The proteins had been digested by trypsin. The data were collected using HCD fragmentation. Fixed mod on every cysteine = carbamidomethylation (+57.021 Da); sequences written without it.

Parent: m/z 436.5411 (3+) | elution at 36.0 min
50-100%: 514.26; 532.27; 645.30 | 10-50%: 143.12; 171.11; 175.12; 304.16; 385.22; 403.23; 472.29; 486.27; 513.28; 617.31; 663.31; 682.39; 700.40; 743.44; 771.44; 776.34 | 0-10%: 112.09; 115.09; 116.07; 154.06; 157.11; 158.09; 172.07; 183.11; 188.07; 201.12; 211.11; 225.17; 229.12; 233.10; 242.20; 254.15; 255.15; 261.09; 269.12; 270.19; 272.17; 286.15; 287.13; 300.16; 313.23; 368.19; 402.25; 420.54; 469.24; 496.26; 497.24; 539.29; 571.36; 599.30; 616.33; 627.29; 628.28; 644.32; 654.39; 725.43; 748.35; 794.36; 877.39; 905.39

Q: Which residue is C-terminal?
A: The residue is arginine (R).

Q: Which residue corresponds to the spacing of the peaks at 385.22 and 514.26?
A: Delta = 129.04; match: glutamine (Q) with deamidation (residue mass 129.04).

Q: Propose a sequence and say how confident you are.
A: RLDQ(+0.98)MMEVER
Match confidence: almost certain

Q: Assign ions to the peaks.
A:
imm. R-NH3 112.09
y1-H2O+ 157.11
y1-NH3+ 158.09
y1+ 175.12
int(LD-CO) 201.12
int(LD) 229.12
int(Q(+0.98)M-CO) 233.10
a2+ 242.20
int(Q(+0.98)M) 261.09
b2+ 270.19
y2-H2O+ 286.15
y2-NH3+ 287.13
y2+ 304.16
b3-NH3+ 368.19
b3+ 385.22
y3+ 403.23
a4+ 486.27
b4-H2O+ 496.26
b4-NH3+ 497.24
b4+ 514.26
y4+ 532.27
a5+ 617.31
b5-H2O+ 627.29
b5+ 645.30
y5+ 663.31
a6+ 748.35
b6+ 776.34
y6+ 794.36
a7+ 877.39
b7+ 905.39

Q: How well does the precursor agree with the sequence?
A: With a calculated m/z of 436.5409, the error comes to +0.4 ppm.